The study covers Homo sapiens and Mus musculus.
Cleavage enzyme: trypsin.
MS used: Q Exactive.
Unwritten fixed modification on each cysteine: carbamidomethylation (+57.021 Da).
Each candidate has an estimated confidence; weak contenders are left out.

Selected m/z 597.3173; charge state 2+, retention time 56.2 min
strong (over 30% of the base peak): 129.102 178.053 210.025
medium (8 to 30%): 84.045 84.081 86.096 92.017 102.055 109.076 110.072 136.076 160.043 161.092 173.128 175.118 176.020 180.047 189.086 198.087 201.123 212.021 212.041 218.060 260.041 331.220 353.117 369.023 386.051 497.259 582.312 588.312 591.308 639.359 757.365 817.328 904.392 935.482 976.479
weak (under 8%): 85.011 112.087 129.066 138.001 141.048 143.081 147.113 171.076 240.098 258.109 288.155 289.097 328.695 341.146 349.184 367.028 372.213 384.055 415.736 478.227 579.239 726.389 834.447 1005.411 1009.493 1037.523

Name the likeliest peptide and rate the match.
SLSYSPVERR
ID confidence: 99%

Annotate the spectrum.
y1: 175.118
y2: 331.220
y5^2+: 328.695
y6^2+: 372.213
y8^2+: 497.259
b2: 201.123
b3: 288.155
y5-NH3: 639.359
y6-NH3: 726.389
y8-NH3: 976.479
a2: 173.128
precursor-H2O^2+: 588.312
imm(E-H2O): 84.045
imm(L/I): 86.096
imm(E): 102.055
imm(R-NH3): 112.087
imm(Y): 136.076